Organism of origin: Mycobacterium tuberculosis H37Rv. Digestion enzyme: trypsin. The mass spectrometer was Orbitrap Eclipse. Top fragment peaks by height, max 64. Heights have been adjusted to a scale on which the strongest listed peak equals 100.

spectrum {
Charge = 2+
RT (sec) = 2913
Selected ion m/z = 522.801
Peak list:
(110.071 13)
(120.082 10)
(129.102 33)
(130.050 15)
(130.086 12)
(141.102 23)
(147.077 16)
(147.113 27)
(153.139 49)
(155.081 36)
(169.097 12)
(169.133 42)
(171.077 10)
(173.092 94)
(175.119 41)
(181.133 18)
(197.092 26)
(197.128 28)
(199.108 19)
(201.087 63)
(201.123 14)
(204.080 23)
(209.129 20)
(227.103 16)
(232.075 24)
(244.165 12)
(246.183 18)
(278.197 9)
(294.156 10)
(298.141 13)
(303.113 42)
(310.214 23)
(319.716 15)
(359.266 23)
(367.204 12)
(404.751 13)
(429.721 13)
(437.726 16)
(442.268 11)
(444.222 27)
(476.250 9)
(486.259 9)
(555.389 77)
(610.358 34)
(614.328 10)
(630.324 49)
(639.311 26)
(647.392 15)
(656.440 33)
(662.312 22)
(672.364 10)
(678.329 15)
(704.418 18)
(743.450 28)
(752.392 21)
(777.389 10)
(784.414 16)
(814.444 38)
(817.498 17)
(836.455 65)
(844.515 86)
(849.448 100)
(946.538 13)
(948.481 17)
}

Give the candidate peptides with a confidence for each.
1. AETSTPVLVK [99%]

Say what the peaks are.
{"147.113": "y1+", "246.183": "y2+", "359.266": "y3+", "555.389": "y5+", "278.197": "y5++", "656.440": "y6+", "844.515": "y8+", "201.087": "b2+", "129.102": "y1-H2O+", "130.086": "y1-NH3+", "319.716": "y6-H2O++", "173.092": "a2+", "310.214": "internal PVL"}

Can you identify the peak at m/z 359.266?
The ion at m/z 359.266 is y3+, corresponding to the last 3 residues (LVK), charge 1+.

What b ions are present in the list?
b2.